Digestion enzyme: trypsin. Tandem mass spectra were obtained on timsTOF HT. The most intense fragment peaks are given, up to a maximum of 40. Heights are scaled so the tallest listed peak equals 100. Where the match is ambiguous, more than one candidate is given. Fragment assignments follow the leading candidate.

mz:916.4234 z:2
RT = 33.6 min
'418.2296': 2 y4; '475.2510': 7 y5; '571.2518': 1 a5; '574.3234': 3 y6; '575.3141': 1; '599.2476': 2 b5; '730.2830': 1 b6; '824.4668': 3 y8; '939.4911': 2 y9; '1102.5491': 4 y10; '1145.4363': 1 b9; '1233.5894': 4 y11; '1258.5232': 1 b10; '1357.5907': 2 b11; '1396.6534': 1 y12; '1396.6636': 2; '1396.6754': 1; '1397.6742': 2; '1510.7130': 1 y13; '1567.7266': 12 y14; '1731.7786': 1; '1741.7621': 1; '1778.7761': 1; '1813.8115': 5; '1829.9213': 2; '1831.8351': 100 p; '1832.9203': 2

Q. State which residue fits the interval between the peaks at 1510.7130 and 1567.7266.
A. The residue mass of glycine (G) is 57.0215, which matches the gap of 57.0136.

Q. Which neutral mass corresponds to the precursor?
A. It is 1830.832 Da, since (m/z − 1.00728) × 2 gives that value.

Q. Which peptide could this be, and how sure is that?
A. TYGNYMYDHIVGPSSK, probability 0.99

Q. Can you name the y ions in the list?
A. y4, y5, y6, y8, y9, y10, y11, y12, y13 and y14.

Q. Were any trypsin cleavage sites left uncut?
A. None present.

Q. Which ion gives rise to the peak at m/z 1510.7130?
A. Peak m/z 1510.7130 -> y13: the last 13 residues (NYMYDHIVGPSSK), charge 1+.